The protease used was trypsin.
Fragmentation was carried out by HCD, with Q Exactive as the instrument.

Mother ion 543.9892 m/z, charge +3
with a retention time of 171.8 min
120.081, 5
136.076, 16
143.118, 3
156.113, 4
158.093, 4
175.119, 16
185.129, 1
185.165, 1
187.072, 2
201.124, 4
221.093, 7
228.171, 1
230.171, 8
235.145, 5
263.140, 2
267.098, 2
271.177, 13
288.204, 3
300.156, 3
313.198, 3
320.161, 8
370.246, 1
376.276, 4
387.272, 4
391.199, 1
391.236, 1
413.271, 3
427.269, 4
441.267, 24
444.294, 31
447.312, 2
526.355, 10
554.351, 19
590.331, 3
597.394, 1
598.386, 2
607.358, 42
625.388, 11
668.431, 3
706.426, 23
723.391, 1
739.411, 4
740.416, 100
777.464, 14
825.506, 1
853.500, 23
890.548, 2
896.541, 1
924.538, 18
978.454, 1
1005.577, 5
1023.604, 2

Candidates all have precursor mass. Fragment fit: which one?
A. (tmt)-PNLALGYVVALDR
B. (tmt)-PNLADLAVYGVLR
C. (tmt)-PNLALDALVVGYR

The answer is B, (tmt)-PNLADLAVYGVLR. Number of matched b and y ions: 5 for A, 16 for B and 9 for C.

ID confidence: 99%
Annotation: 136.076 imm(Y); 158.093 y1-NH3; 175.119 y1; 185.129 internal-LA; 187.072 internal-AD; 221.093 internal-YG; 230.171 tag ion; 235.145 internal-VY-CO; 263.140 internal-VY; 271.177 y2-NH3; 288.204 y2; 300.156 internal-LAD; 320.161 internal-VYG; 370.246 y3-NH3; 387.272 y3; 391.199 internal-AVYG; 413.271 a2; 427.269 y4-NH3; 441.267 b2; 444.294 y4; 526.355 a3; 554.351 b3; 590.331 y5-NH3; 597.394 a4; 607.358 y5; 625.388 b4; 706.426 y6; 723.391 b5-NH3; 740.416 b5; 777.464 y7; 825.506 a6; 853.500 b6; 890.548 y8; 896.541 a7; 924.538 b7; 1005.577 y9; 1023.604 b8